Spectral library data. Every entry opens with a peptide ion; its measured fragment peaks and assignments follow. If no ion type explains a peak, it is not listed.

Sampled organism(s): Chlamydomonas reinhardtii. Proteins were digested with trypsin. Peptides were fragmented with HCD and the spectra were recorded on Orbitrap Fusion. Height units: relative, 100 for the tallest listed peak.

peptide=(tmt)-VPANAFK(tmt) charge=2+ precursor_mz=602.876
120.081	2	Imm-F
169.097	1	int. PA
230.170	33	cleaved tag
283.140	2	int. PAN
301.244	26	a1
329.239	47	b1
354.179	2	int. PANA
376.276	12	y1
438.761	4	y6++
469.335	1	a3
497.330	2	b3
523.346	7	y2
593.870	2	precursor-H2O++
594.378	9	y3
611.374	2	b4
682.409	2	b5
708.425	8	y4
779.463	5	y5
829.479	2	b6
876.515	100	y6
Posterior probability: 0.99

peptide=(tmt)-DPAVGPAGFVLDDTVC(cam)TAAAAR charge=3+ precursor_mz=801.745
120.081	60	Imm-F
175.119	17	y1
226.119	18	int. GPA
230.170	21	cleaved tag
246.156	10	y2
283.141	9	int. GPAG
317.193	15	y3
345.195	20	b1
388.232	12	y4
459.266	14	y5
513.288	23	b3
560.312	17	y6
584.359	8	a4
612.357	69	b4
669.379	97	b5
720.348	86	y7
819.417	39	y8
837.468	26	b7
894.490	100	b8
920.463	34	y9
1013.561	19	a9
1035.488	47	y10
1041.557	65	b9
1132.503	11	y11-H2O
1140.620	33	b10
1150.520	79	y11
1245.593	10	y12-H2O
1263.602	81	y12
1362.674	18	y13
Posterior probability: 0.99